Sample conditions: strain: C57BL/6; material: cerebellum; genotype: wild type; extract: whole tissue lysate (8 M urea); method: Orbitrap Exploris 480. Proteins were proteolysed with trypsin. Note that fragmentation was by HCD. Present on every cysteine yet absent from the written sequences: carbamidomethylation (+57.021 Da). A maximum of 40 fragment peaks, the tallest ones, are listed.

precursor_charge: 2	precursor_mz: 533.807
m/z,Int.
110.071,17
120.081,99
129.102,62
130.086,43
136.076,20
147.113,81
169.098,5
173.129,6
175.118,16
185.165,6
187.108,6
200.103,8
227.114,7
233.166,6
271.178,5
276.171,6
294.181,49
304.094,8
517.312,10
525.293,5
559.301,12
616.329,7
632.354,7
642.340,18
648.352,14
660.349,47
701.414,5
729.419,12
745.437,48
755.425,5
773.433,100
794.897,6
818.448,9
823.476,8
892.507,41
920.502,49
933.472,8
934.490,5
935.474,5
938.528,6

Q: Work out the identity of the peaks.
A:
- 147.113: y1
- 294.181: y2
- 823.476: y7
- 559.301: b5
- 660.349: b6
- 773.433: b7
- 920.502: b8
- 129.102: y1-18
- 130.086: y1-17
- 276.171: y2-18
- 227.114: b2-17
- 642.340: b6-18
- 755.425: b7-18
- 632.354: a6
- 745.437: a7
- 892.507: a8
- 525.293: p-17^2+
- 120.081: immonium F

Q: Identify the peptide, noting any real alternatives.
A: SRMLATLFK
Certainty: high, 99%

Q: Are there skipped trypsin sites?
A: Total missed: 1 (after R2).

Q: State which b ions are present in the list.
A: b5, b6, b7 and b8.

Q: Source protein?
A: COP9 signalosome complex subunit 4 (COPS4, Q9BT78, Homo sapiens), residues 243 to 251; number of other genes with the same peptide: 1.

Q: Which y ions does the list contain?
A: y1, y2 and y7.